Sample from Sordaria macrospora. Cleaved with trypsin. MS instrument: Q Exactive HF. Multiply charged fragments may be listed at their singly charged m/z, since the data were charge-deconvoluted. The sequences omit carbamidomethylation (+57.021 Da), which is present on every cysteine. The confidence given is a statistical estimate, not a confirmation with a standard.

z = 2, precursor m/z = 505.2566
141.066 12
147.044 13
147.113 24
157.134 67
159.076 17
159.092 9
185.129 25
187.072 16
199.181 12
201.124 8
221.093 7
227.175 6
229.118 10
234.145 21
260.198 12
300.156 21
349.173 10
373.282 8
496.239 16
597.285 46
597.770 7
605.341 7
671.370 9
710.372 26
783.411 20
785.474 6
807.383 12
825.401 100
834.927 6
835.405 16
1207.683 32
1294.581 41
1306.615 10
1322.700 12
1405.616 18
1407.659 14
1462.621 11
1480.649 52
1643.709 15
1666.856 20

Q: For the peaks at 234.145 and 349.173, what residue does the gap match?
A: Taking the difference yields 115.028, in agreement with aspartate (D), residue mass 115.027.

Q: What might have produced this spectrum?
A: ALDLTFDSK - 90%

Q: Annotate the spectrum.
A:
ion	m/z
y7	825.401
a2	157.134
y5	597.285
y6	710.372
b2	185.129
y1	147.113
b3	300.156
y2	234.145
y4	496.239
y7-H2O	807.383
y3	349.173
internal-LD	229.118
internal-LD-CO	201.124

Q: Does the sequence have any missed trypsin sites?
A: Zero.

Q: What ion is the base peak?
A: At m/z 825.401 the ion is y7, which denotes the last 7 residues (DLTFDSK), charge 1+.

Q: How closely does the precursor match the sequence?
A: Calculation gives m/z 505.2637, hence an error of -14.0 ppm.